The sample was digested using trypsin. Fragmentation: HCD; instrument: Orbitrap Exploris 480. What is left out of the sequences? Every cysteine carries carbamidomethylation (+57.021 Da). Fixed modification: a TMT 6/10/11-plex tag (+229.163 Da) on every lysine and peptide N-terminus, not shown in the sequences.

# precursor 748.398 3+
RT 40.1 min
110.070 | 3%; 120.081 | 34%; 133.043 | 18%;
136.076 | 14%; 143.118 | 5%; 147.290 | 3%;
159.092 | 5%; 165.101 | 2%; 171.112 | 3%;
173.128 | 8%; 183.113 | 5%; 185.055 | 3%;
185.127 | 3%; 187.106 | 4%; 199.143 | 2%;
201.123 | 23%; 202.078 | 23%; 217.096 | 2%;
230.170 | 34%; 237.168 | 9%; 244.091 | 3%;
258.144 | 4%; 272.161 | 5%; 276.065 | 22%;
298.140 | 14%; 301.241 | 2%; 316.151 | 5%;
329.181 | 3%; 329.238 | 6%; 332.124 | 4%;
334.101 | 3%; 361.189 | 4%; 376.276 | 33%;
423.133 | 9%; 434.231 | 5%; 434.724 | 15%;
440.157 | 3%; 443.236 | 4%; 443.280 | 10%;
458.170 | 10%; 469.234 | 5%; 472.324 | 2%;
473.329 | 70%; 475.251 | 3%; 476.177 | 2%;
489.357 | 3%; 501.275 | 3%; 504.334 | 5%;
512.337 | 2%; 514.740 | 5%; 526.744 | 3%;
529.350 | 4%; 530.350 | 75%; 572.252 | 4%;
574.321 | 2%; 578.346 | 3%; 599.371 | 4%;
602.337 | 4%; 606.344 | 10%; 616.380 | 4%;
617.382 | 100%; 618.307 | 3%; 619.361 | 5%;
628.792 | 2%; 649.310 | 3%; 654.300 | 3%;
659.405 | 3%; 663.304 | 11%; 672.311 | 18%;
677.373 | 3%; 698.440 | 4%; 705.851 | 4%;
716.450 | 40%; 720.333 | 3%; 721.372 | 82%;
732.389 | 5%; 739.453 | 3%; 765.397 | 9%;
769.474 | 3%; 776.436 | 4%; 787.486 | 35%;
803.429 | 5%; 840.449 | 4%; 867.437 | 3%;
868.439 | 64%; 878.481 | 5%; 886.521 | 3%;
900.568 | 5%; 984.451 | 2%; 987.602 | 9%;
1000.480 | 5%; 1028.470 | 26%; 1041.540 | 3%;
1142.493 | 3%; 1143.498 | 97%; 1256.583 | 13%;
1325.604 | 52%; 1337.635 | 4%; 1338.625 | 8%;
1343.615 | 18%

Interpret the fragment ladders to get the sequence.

Precursor at m/z 748.398 and 3+, hence neutral mass 2242.172 Da.

y ions: C-terminus first, starting mass water plus a proton (19.018):
y1 376.276: +357.258 = K(+229.16)
y2 473.329: +97.053 = P
y3 530.350: +57.021 = G
y4 617.382: +87.032 = S
y5 716.450: +99.068 = V
y6 787.486: +71.036 = A
y7 900.568: +113.082 = L/I
y8 987.602: +87.034 = S
Final y -> MH+: 1255.58 = a gap (residues unknown)

The b-ion series, read from the N-terminus, with a start of 1.007 (one proton):
b1 329.238: +328.231 = V with the terminal +229.16
b2 443.280: +114.042 = N
b3 606.344: +163.064 = Y
b4 721.372: +115.028 = D
b5 868.439: +147.067 = F
b6 1028.470: +160.031 = C(+57.02)
b7 1143.498: +115.028 = D
b8 1256.583: +113.085 = L/I
b9 1343.615: +87.032 = S

Spectrum assigned to VNYDFCDISIAVSGPK (calc. 2242.171 Da). The mass differences alone cannot distinguish L from I.

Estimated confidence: very strong
Matched peaks: y4 617.382, b7 1143.498, b4 721.372, y3 530.350, y2 473.329, b5 868.439, b9-H2O 1325.604, y5 716.450, y6 787.486, F immonium 120.081, cleaved tag 230.170, y1 376.276, b6 1028.470, int(IS) 201.123, int(CD) 276.065, b9 1343.615, C(cam) immonium 133.043, int(DIS-H2O) 298.140, Y immonium 136.076, b8 1256.583, b2 443.280, b3 606.344, int(DFC) 423.133, y2^2 237.168, y8 987.602, int(IS-CO) 173.128, b1 329.238, int(SIA) 272.161, a6 1000.480, int(DIS) 316.151, y7 900.568, int(AV-CO) 143.118, int(IS-H2O) 183.113, y4-H2O 599.371, a5 840.449, int(AVS) 258.144, int(VS) 187.106, y5-H2O 698.440, int(IA) 185.127, a3 578.346, int(AV) 171.112, y6-H2O 769.474, y3-H2O 512.337, a1 301.241, int(CDIS) 476.177